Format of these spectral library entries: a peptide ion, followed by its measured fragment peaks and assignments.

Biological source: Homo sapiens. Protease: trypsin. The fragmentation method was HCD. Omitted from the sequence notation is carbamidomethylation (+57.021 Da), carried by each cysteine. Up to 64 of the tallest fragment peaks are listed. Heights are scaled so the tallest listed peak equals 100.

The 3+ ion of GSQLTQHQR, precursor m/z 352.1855
101.07 [39] (immonium Q)
105.07 [7]
110.07 [20] (immonium H)
112.09 [3] (immonium R-NH3)
117.07 [37] (a2)
119.08 [5]
127.05 [13] (b2-H2O)
129.07 [7]
144.08 [7]
145.06 [31] (b2)
175.12 [20] (y1)
181.06 [5]
187.14 [8] (internal LT-CO)
196.14 [8]
197.13 [18] (internal LT-H2O)
198.09 [7] (internal SQ-H2O)
210.03 [18]
214.16 [13] (internal QL-CO)
215.14 [4] (internal LT)
216.10 [9] (internal SQ)
220.62 [15] (y3^2)
224.14 [6]
225.12 [5]
230.11 [8] (internal TQ)
242.15 [4] (internal QL)
255.11 [6] (b3-H2O)
273.12 [3] (b3)
275.65 [14]
276.14 [15] (y4-NH3^2)
284.65 [5] (y4^2)
292.49 [8]
298.16 [23]
303.18 [38] (y2)
308.65 [9]
311.82 [11]
315.49 [6]
321.50 [13]
325.19 [7]
326.17 [9] (y5-H2O^2)
326.66 [4] (y5-NH3^2)
327.50 [8]
335.18 [56] (y5^2)
340.17 [6]
340.51 [19]
346.18 [16] (parent-H2O^3)
382.71 [8] (y6-H2O^2)
391.72 [55] (y6^2)
423.21 [3] (y3-NH3)
429.71 [4]
437.74 [8]
438.23 [14]
438.72 [18]
440.24 [62] (y3)
446.74 [46] (y7-H2O^2)
447.23 [100] (y7-NH3^2)
455.75 [8] (y7^2)
550.28 [3] (y4-H2O)
551.27 [9] (y4-NH3)
563.29 [5]
568.30 [38] (y4)
591.29 [4]
652.31 [3] (y5-NH3)
669.34 [53] (y5)
782.42 [4] (y6)
Match probability: 99%